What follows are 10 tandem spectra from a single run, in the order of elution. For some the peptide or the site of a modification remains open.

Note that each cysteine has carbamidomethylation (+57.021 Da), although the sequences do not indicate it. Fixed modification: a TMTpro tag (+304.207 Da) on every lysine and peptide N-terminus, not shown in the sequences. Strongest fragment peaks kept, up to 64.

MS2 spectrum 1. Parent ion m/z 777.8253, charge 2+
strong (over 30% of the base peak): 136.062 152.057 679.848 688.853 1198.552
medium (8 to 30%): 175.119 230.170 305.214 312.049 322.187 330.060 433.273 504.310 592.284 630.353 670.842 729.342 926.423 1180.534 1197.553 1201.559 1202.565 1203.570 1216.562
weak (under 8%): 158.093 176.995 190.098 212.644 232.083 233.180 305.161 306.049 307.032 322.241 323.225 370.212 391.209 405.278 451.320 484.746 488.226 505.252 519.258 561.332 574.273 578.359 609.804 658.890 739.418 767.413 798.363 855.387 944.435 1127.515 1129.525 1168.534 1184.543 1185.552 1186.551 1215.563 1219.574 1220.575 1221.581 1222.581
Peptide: QAGS(+79.97)HSNS(+79.97)FR
Reliability: high
Lower-ranked matches: nothing close
Modified residues: phosphorylation on S4 and phosphorylation on S8 | Error: +0.7 ppm | Protein match: Receptor-type tyrosine-protein phosphatase alpha (Ptpra, P18052) | Measured neutral mass: 1553.636 Da
Fragment matches:
175.119  y1
322.187  y2
433.273  b1
504.310  b2
561.332  b3
158.093  y1-NH3
305.161  y2-NH3
391.209  y3-H3PO4
505.252  y4-H3PO4
592.284  y5-H3PO4
729.342  y6-H3PO4
630.353  b4-H3PO4
767.413  b5-H3PO4
484.746  b7-H3PO4++
405.278  a1
305.214  cleaved tag

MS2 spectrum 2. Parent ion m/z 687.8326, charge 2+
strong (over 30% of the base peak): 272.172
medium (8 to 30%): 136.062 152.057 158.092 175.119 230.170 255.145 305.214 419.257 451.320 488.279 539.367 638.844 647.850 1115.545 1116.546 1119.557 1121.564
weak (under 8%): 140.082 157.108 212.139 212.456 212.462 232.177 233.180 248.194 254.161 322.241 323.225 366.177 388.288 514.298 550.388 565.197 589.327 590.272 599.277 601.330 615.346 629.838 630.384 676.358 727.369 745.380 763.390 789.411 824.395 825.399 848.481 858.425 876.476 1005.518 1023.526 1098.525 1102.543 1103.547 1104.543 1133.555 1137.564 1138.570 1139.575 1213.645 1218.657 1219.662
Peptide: NS(+79.97)TSSIEPR
Reliability: high
Lower-ranked matches: nothing close
Modified residues: phosphorylation on S2 | Error: -0.4 ppm | Measured neutral mass: 1373.651 Da
Fragment matches:
175.119  y1
272.172  y2
514.298  y4
601.330  y5
789.411  y7
419.257  b1
157.108  y1-H2O
158.092  y1-NH3
254.161  y2-H2O
255.145  y2-NH3
858.425  y8-H3PO4
488.279  b2-H3PO4
589.327  b3-H3PO4
676.358  b4-H3PO4
763.390  b5-H3PO4
876.476  b6-H3PO4
1005.518  b7-H3PO4
638.844  precursor-H3PO4++
305.214  cleaved tag

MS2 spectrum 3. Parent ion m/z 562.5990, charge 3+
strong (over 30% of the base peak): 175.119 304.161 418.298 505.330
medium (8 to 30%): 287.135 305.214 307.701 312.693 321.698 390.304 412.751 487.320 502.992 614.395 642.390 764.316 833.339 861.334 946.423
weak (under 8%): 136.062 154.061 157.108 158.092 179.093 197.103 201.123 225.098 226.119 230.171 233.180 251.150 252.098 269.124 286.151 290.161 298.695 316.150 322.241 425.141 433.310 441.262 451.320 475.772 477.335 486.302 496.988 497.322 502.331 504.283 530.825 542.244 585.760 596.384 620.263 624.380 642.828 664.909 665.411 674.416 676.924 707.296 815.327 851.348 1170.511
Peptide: ISHLS(+79.97)GSGSGDER
Reliability: high
Lower-ranked matches: nothing close
Modified residues: phosphorylation on S5 | Error: +0.6 ppm | Protein match: RNA-binding protein 15 (Rbm15, Q0VBL3) | Measured neutral mass: 1684.775 Da
Fragment matches:
175.119  y1
304.161  y2
620.263  y6
707.296  y7
764.316  y8
418.298  b1
505.330  b2
642.390  b3
321.698  b3++
157.108  y1-H2O
158.092  y1-NH3
286.151  y2-H2O
287.135  y2-NH3
833.339  y9-H3PO4
946.423  y10-H3PO4
542.244  y11-H3PO4++
1170.511  y12-H3PO4
585.760  y12-H3PO4++
487.320  b2-H2O
624.380  b3-H2O
312.693  b3-H2O++
412.751  b5-H3PO4++
441.262  b6-H3PO4++
642.828  b11-H3PO4++
390.304  a1
477.335  a2
614.395  a3
197.103  SH-CO internal
225.098  SH internal
251.150  HL internal
425.141  LS(+79.97)GS internal
305.214  cleaved tag

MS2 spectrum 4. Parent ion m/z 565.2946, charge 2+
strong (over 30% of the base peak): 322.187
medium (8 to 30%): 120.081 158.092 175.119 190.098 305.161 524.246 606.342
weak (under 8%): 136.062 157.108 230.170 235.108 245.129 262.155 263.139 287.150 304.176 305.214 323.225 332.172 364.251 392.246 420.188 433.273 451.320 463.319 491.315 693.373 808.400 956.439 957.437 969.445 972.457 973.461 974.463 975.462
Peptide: SVDSDFR
Reliability: high
Lower-ranked matches: nothing close
Modified residues: only the fixed ones | Error: +0.9 ppm | Protein match: E3 SUMO-protein ligase RanBP2 (Ranbp2, Q9ERU9) | Measured neutral mass: 1128.575 Da
Fragment matches:
175.119  y1
322.187  y2
524.246  y4
392.246  b1
491.315  b2
606.342  b3
693.373  b4
808.400  b5
157.108  y1-H2O
158.092  y1-NH3
304.176  y2-H2O
305.161  y2-NH3
420.188  y3-NH3
364.251  a1
463.319  a2
120.081  immonium F
305.214  cleaved tag

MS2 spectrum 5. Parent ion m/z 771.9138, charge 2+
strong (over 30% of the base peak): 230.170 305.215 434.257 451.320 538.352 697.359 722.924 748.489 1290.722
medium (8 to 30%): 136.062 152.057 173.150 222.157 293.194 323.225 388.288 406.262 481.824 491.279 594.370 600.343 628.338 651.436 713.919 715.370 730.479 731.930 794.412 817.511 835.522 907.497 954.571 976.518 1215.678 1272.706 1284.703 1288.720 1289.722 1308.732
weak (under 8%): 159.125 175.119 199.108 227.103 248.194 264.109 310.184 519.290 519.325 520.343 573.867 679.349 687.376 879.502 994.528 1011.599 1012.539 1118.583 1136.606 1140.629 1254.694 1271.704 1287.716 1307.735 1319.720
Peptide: EGHS(+79.97)PLSK
Reliability: high
Lower-ranked matches: nothing close
Modified residues: phosphorylation on S4 | Error: +2.0 ppm | Protein match: Proliferation marker protein Ki-67 (Mki67, E9PVX6) | Measured neutral mass: 1541.813 Da
Fragment matches:
451.320  y1
538.352  y2
651.436  y3
748.489  y4
434.257  b1
491.279  b2
628.338  b3
520.343  y2-H2O
730.479  y4-H2O
817.511  y5-H3PO4
954.571  y6-H3PO4
1011.599  y7-H3PO4
697.359  b4-H3PO4
794.412  b5-H3PO4
907.497  b6-H3PO4
994.528  b7-H3PO4
406.262  a1
600.343  a3
722.924  precursor-H3PO4++
305.215  cleaved tag

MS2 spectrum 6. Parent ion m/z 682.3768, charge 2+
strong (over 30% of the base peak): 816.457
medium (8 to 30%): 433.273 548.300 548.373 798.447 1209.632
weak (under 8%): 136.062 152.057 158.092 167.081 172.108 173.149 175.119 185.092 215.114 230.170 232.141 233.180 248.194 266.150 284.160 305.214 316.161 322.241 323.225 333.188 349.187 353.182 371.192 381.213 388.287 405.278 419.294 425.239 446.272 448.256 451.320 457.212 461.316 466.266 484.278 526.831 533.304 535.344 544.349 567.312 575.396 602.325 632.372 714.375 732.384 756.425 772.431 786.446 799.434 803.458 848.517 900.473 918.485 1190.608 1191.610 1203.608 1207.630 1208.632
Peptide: QDPSVSLTGR
Reliability: high
Lower-ranked matches: nothing close
Modified residues: only the fixed ones | Error: -2.7 ppm | Protein match: Proliferation marker protein Ki-67 (Mki67, E9PVX6) | Measured neutral mass: 1362.739 Da
Fragment matches:
175.119  y1
232.141  y2
333.188  y3
446.272  y4
533.304  y5
632.372  y6
816.457  y8
433.273  b1
548.300  b2
732.384  b4
918.485  b6
158.092  y1-NH3
215.114  y2-NH3
316.161  y3-NH3
798.447  y8-H2O
799.434  y8-NH3
714.375  b4-H2O
900.473  b6-H2O
405.278  a1
167.081  PS-H2O internal
185.092  PS internal
266.150  PSV-H2O internal
284.160  PSV internal
371.192  PSVS internal
484.278  PSVSL internal
305.214  cleaved tag

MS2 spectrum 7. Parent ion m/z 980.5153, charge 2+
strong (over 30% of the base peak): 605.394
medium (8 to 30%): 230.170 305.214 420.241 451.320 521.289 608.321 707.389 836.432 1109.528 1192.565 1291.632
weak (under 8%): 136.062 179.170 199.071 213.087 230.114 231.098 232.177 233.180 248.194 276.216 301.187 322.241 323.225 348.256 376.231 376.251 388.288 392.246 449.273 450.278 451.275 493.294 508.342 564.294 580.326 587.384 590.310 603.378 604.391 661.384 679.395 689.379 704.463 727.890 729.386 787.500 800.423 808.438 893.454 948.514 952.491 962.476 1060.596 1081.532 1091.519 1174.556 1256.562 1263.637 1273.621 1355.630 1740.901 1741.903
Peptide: DTSVEGSEM(+15.99)VPGK
Reliability: high
Lower-ranked matches: nothing close
Modified residues: oxidation on M9 | Error: +2.3 ppm | Protein match: Regulator of chromosome condensation (Rcc1, Q8VE37) | Measured neutral mass: 1959.016 Da
Fragment matches:
451.320  y1
508.342  y2
605.394  y3
704.463  y4
420.241  b1
521.289  b2
608.321  b3
707.389  b4
836.432  b5
893.454  b6
1109.528  b8
1256.562  b9
1355.630  b10
587.384  y3-H2O
787.500  y5-CH4SO
1060.596  y8-CH4SO
590.310  b3-H2O
689.379  b4-H2O
962.476  b7-H2O
1091.519  b8-H2O
1192.565  b9-CH4SO
1291.632  b10-CH4SO
392.246  a1
493.294  a2
580.326  a3
679.395  a4
808.438  a5
1081.532  a8
948.514  precursor-CH4SO++
305.214  cleaved tag

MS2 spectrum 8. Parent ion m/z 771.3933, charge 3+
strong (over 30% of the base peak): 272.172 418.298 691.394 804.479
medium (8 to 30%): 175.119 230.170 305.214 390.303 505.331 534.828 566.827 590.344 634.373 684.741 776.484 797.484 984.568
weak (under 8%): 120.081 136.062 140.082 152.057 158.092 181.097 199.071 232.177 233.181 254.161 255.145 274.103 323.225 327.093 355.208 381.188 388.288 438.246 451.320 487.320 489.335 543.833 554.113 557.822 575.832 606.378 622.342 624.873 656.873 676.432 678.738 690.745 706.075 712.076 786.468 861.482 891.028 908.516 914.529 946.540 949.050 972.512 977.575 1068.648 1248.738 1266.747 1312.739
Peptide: ISEGLPT(+79.97)PTKM(+15.99)T(+79.97)PR
Reliability: fairly high
Lower-ranked matches: nothing close
Modified residues: phosphorylation on T7, oxidation on M11 and phosphorylation on T12 | Error: +1.5 ppm | Protein match: Retinoblastoma-associated protein (Rb1, P13405) | Measured neutral mass: 2311.158 Da
Fragment matches:
175.119  y1
272.172  y2
418.298  b1
505.331  b2
634.373  b3
691.394  b4
804.479  b5
158.092  y1-NH3
254.161  y2-H2O
255.145  y2-NH3
355.208  y3-H3PO4
566.827  y7-H3PO4++
487.320  b2-H2O
786.468  b5-H2O
984.568  b7-H3PO4
390.303  a1
606.378  a3
776.484  a5
274.103  SEG internal
305.214  cleaved tag

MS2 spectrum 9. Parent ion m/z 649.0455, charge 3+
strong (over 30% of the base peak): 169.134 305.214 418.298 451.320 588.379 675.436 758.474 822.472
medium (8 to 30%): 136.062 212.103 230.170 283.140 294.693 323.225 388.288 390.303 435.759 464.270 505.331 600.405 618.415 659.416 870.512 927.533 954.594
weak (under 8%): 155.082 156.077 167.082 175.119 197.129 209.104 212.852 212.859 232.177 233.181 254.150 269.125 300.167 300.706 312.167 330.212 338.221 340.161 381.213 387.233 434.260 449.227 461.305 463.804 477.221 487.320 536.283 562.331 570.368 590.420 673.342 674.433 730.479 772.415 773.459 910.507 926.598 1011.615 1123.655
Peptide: ISLGM(+15.99)PVGPNAHK
Reliability: high
Lower-ranked matches: nothing close
Modified residues: oxidation on M5 | Error: +1.8 ppm | Protein match: Splicing factor 3B subunit 2 (Sf3b2, Q3UJB0) | Measured neutral mass: 1944.115 Da
Fragment matches:
451.320  y1
588.379  y2
294.693  y2++
659.416  y3
330.212  y3++
773.459  y4
387.233  y4++
870.512  y5
435.759  y5++
927.533  y6
464.270  y6++
1123.655  y8
562.331  y8++
418.298  b1
505.331  b2
618.415  b3
675.436  b4
822.472  b5
570.368  y2-H2O
910.507  y6-NH3
487.320  b2-H2O
600.405  b3-H2O
758.474  b5-CH4SO
954.594  b7-CH4SO
1011.615  b8-CH4SO
390.303  a1
590.420  a3
155.082  GP internal
169.134  PV-CO internal
197.129  PV internal
209.104  AH internal
212.103  PN internal
254.150  PVG internal
269.125  GPN internal
283.140  PNA internal
340.161  GPNA internal
536.283  PVGPNA internal
305.214  cleaved tag

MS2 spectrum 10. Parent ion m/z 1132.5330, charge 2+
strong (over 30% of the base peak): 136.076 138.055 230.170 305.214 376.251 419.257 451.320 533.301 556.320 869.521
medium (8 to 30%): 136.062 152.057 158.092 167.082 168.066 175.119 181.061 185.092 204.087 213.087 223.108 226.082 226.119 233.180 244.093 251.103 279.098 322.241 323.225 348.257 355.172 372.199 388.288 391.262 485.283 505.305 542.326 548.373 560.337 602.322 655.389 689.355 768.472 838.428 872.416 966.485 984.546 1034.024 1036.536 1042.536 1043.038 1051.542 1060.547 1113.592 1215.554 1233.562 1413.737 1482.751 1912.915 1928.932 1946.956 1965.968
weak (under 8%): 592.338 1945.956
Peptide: NNS(+79.97)SSNVEDTIVALNM(+15.99)R
Reliability: low
Lower-ranked matches: NNSS(+79.97)SNVEDTIVALNM(+15.99)R [very low]; NNSSS(+79.97)NVEDTIVALNM(+15.99)R [very low]
Protein match: Nuclear pore complex protein Nup98-Nup96 (Nup98, Q6PFD9) | Measured neutral mass: 2263.051 Da
Fragment matches, taking the likeliest candidate:
175.119  y1
419.257  b1
533.301  b2
158.092  y1-NH3
372.199  y3-CH4SO
485.283  y4-CH4SO
556.320  y5-CH4SO
655.389  y6-CH4SO
768.472  y7-CH4SO
869.521  y8-CH4SO
984.546  y9-CH4SO
1113.592  y10-CH4SO
1413.737  y13-CH4SO
602.322  b3-H3PO4
689.355  b4-H3PO4
1233.562  b9-H3PO4
391.262  a1
505.305  a2
305.214  cleaved tag

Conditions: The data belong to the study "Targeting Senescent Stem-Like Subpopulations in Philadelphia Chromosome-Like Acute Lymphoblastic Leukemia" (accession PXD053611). The sample is from Mus musculus. The study looks for mechanisms of therapeutic escape in CRLF2-rearranged Ph-like acute lymphoblastic leukemia patient-derived xenografts treated in vivo with the JAK inhibitor ruxolitinib. Leukemia cells harvested at five treatment timepoints from two xenograft models were combined in one TMT16 phosphoproteomics pool. The pool was fractionated, and each run is one fraction. Recorded for this sample: run type: fraction series; material: leukemia cells from xenograft; health: CRLF2-rearranged Ph-like B-cell acute lymphoblastic leukemia; treatment: ruxolitinib in vivo; extract: TiO2 phosphopeptide enrichment; mixed channels: ruxolitinib 0, 3, 7, 28, 56 days in two xenograft models; fraction: 15. The peptides result from digestion with trypsin. The fragmentation method was HCD, and the measurements were made on Q Exactive HF.